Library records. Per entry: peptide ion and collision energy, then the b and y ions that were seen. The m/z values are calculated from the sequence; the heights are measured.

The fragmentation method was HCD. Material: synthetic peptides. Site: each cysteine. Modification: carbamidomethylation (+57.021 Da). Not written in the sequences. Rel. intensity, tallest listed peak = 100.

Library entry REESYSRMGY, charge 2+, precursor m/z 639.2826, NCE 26
182.081 30 y1
239.103 52 y2
286.151 22 b2
370.143 17 y3
415.194 71 b3
454.715 100 b7^2+
502.226 13 b4
520.235 18 b8^2+
526.244 13 y4
548.746 28 b9^2+
613.276 22 y5
665.289 21 b5
752.321 13 b6
776.340 11 y6
863.372 69 y7
1121.457 51 y9

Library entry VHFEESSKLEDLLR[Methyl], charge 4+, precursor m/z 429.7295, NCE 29
189.135 36 y1
237.135 68 b2
302.219 100 y2
384.203 38 b3
415.303 25 y3
450.779 13 y7^2+
494.295 13 y8^2+
513.246 26 b4
530.330 16 y4
537.811 21 y9^2+
642.288 12 b5
651.304 11 b11^2+
659.372 19 y5
772.456 31 y6

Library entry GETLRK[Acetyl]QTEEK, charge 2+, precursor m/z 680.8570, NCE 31
147.113 55 y1
187.071 19 b2
276.155 53 y2
288.119 14 b3
405.198 10 y3
428.238 3 b7^2+
478.762 11 b8^2+
506.246 22 y4
543.283 16 b9^2+
557.304 16 b5
587.825 42 y9^2+
727.410 9 b6
804.410 9 y6
855.468 43 b7
956.516 26 b8
960.511 10 y7
1073.595 5 y8
1085.559 100 b9
1214.601 76 b10

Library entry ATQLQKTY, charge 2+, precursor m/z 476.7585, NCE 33
173.092 80 b2
182.081 100 y1
301.151 26 b3
326.687 2 y5^2+
390.716 3 y6^2+
411.224 84 y3
414.235 15 b4
441.240 5 y7^2+
539.282 38 y4
542.293 10 b5
652.366 48 y5
771.436 15 b7
780.425 22 y6

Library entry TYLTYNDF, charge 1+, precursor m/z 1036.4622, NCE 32
166.086 3 y1
265.118 100 b2
281.113 6 y2
378.202 28 b3
395.156 10 y3
479.250 16 b4
558.219 4 y4

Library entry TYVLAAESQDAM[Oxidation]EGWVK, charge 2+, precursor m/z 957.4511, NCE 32
147.113 8 y1
246.181 11 y2
265.118 100 b2
364.187 63 b3
432.261 5 y3
477.271 9 b4
489.282 17 y4
548.308 6 b5
618.325 11 y5
619.345 8 b6
765.360 10 y6
836.397 15 y7
951.424 11 y8
1079.483 9 y9
1149.542 5 b11
1166.515 25 y10
1295.557 19 y11
1296.578 7 b12
1366.594 25 y12
1437.631 17 y13
1550.716 8 y14

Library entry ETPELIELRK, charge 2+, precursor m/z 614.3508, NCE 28
147.113 1 y1
231.098 5 b2
303.214 1 y2
416.298 4 y3
450.779 1 y7^2+
499.306 100 y8^2+
545.341 11 y4
549.830 7 y9^2+
570.277 1 b5
658.425 13 y5
771.509 15 y6
900.551 6 y7
997.604 26 y8

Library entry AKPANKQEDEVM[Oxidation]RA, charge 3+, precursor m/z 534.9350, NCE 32
200.139 16 b2
246.156 1 y2
393.191 2 y3
492.260 3 y4
561.266 2 y9^2+
618.288 9 y10^2+
621.302 5 y5
653.806 7 y11^2+
702.333 100 y12^2+
736.329 4 y6
865.372 5 y7
993.431 7 y8
1121.526 1 y9

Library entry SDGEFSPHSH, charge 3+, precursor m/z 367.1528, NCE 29
156.077 28 y1
203.066 32 b2
239.114 34 y4^2+
243.109 62 y2
282.630 6 y5^2+
356.164 6 y6^2+
380.168 48 y3
477.220 100 y4
564.253 36 y5
711.321 26 y6

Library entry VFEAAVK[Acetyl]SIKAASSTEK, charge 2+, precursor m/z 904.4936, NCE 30
147.113 30 y1
247.144 39 b2
376.187 32 b3
447.224 13 b4
518.261 56 b5
551.267 13 y5
617.329 33 b6
622.304 9 y6
645.867 11 y12^2+
681.385 39 y13^2+
693.341 45 y7
716.904 18 y14^2+
781.425 18 y15^2+
821.436 40 y8
854.959 18 y16^2+
934.520 13 y9
1021.552 74 y10
1191.658 100 y11
1290.726 39 y12
1361.763 35 y13
1432.801 11 y14

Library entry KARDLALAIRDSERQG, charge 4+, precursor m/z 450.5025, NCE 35
204.098 2 y2
236.137 6 b4^2+
292.679 3 b5^2+
328.198 5 b6^2+
360.199 6 y3
384.740 2 b7^2+
420.259 2 b8^2+
424.204 3 y7^2+
471.267 5 b4
480.746 15 y8^2+
489.242 1 y4
516.265 73 y9^2+
532.637 1 b14^3+
533.957 6 y14^3+
557.636 100 y15^3+
572.807 50 y10^2+
576.274 5 y5
584.352 1 b5
608.326 17 y11^2+
655.389 3 b6
664.868 8 y12^2+
691.301 4 y6
722.381 3 y13^2+

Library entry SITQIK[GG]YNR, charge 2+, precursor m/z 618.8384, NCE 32
175.119 16 y1
201.123 40 b2
289.162 15 y2
302.171 10 b3
430.230 9 b4
452.225 42 y3
518.780 13 y7^2+
694.363 89 y4
807.447 89 y5
935.506 44 y6
1036.553 100 y7

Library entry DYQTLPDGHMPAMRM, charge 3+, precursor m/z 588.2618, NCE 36
150.058 3 y1
279.098 15 b2
303.149 5 y5^2+
306.159 3 y2
437.200 8 y3
465.709 15 y8^2+
508.204 4 b4
523.222 8 y9^2+
571.749 100 y10^2+
605.290 77 y5
628.291 16 y11^2+
678.815 6 y12^2+
736.330 22 y6
742.844 1 y13^2+
873.389 3 y7
930.411 7 y8
1045.438 4 y9
1142.490 14 y10